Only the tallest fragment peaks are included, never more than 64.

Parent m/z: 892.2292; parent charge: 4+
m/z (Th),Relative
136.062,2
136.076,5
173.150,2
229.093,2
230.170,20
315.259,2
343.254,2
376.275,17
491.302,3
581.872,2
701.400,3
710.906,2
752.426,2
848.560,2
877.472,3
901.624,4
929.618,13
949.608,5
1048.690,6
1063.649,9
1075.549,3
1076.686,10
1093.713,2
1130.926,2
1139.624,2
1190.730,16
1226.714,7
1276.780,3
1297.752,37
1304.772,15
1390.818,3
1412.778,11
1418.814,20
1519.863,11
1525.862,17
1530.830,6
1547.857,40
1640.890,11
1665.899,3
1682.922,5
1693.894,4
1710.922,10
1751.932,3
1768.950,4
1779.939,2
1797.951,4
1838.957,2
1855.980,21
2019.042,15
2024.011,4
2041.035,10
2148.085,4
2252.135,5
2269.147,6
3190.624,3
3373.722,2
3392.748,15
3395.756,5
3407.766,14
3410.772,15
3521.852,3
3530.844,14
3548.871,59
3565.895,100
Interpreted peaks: y1 +K[+229.1629] at 376.28, y2 +D at 491.30, y3 +K[+229.1629] at 848.56, y4 +T at 949.61, y5 +N at 1063.65, y6 +Y at 1226.71, y7 +A at 1297.75, y8 +D at 1412.78, y9 +L at 1525.86, y10 +D at 1640.89, y11 +Q at 1768.95, y12 +S at 1855.98, y13 +Y at 2019.04, y14 +E at 2148.09, b1 +[+229.1629]-L at 343.25, b4 +K[+229.1629]TQ at 929.62, b5 +F at 1076.69, b6 +N at 1190.73, b7 +N at 1304.77, b8 +N at 1418.81, b9 +E at 1547.86, b10 +Y at 1710.92, b11 +S at 1797.95, b13 +QD at 2041.04, b15 +LD at 2269.15, b21 at 3190.62, y11-NH3 at 1751.93, y12-NH3 at 1838.96, b8-NH3²⁺ at 701.40, b9-NH3 at 1530.83, b10-NH3 at 1693.89, b11-H2O at 1779.94, b13-NH3 at 2024.01, b15-NH3 at 2252.14, a1 at 315.26, a4 at 901.62, a5 at 1048.69, a7 at 1276.78, a8 at 1390.82, a9 at 1519.86, a10 at 1682.92, precursor at 3565.90, int. NN at 229.09, imm Y at 136.08, whole tag at 230.17
Top hit: [+229.1629]-LK[+229.1629]TQFNNNEYSQDLDAYNTK[+229.1629]DK[+229.1629]
ID confidence: near certain, 99%
Not ruled out: none in contention
Calculated mass: 3564.8872 Da
Mass error: +0.1 ppm
Cleavages seen: 19 of 21
Protein's organism: Homo sapiens
Measured neutral mass: 3564.888 Da
Order taken from the database: K2-Q4

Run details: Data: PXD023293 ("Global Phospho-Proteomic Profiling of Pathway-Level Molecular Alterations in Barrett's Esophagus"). The material is from Homo sapiens. Experimental condition: material: esophageal biopsy; multiplexed: Barrett's esophagus, paired adjacent normal and non-Barrett's control biopsies. Proteolysis was carried out with trypsin. MS/MS acquired on Q Exactive HF-X. Where isotope peaks gave a fragment's charge, it was converted to its singly charged m/z.